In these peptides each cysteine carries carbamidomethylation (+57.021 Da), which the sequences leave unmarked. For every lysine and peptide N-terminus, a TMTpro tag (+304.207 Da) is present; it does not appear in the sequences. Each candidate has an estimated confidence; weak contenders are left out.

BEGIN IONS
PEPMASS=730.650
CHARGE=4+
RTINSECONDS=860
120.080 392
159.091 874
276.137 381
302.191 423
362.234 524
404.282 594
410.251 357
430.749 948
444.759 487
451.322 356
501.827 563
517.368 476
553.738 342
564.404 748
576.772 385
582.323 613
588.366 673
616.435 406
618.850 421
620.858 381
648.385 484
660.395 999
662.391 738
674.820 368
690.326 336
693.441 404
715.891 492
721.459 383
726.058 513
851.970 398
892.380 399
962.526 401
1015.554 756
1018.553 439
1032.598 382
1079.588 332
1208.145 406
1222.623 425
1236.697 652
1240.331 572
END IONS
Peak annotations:
451.32	y1 +K
564.40	y2 +L
693.44	y3 +E
404.28	b1 +V
517.37	b2 +L
616.44	b3 +V
159.09	immonium W
Match: VLVWVTDGGSSDPVGPPMQELK (good, 90%)
Mods: only the fixed ones
Molecular formula: C119[13C]14H213N27[15N]4O39S
Bond coverage: 6 of 21
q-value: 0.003
Source protein: von Willebrand factor A domain-containing protein 1 (VWA1, Q6PCB0)
Protein positions: 138-159
Precursor neutral mass: 2918.571 Da
Stretches of unproven order: W4-Q19

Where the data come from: Sample source (organism): Homo sapiens. Conditions of this sample: run type: fraction series; material: spinal cord tissue; extract: high-pH reversed-phase peptide fraction; fraction: 05. Digested with trypsin. Tandem mass spectra were obtained on Orbitrap Astral by means of HCD fragmentation.